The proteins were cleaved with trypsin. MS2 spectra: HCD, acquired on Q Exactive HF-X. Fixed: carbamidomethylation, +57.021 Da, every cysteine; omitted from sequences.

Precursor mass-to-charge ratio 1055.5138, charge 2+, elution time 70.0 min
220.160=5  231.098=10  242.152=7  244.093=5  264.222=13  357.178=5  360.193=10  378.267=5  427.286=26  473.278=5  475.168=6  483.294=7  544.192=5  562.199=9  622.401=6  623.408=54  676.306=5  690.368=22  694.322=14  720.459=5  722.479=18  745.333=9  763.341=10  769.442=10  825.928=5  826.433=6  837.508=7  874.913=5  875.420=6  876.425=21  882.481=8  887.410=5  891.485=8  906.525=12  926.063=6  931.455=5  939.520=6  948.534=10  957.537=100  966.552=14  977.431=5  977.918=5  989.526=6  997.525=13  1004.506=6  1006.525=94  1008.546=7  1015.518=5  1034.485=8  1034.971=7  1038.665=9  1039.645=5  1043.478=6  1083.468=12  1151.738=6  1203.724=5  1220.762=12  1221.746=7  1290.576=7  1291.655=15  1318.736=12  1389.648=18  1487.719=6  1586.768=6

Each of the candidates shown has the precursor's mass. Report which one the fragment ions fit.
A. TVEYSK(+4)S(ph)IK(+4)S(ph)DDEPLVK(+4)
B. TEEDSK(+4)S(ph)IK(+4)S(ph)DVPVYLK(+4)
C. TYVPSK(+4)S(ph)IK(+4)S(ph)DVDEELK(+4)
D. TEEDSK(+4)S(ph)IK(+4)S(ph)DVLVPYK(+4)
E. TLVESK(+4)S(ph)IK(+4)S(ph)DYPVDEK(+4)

TEEDSK(+4)S(ph)IK(+4)S(ph)DVPVYLK(+4) (B). Match counts for b and y ions: 0 for A, 10 for B, 1 for C, 8 for D and 0 for E.

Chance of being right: 0.99
What each peak is: internal SK(+4) = 220.160, b2 = 231.098, y2 = 264.222, internal PVY = 360.193, y3 = 427.286, internal PVYL = 473.278, b4 = 475.168, b5-18 = 544.192, b5 = 562.199, y5 = 623.408, b6-18 = 676.306, b6 = 694.322, y6 = 722.479, b7-98 = 763.341, y13-98^2 = 769.442, y7 = 837.508, b15-98^2 = 874.913, b15-98^2+i = 875.420, b8-98 = 876.425, y15-98^2 = 891.485, y8-98 = 906.525, b16-98^2 = 931.455, y8 = 1004.506, precursor-98^2 = 1006.525, b9-98 = 1008.546, y10-98 = 1151.738, b11-98 = 1290.576, y11-98 = 1318.736, b12-98 = 1389.648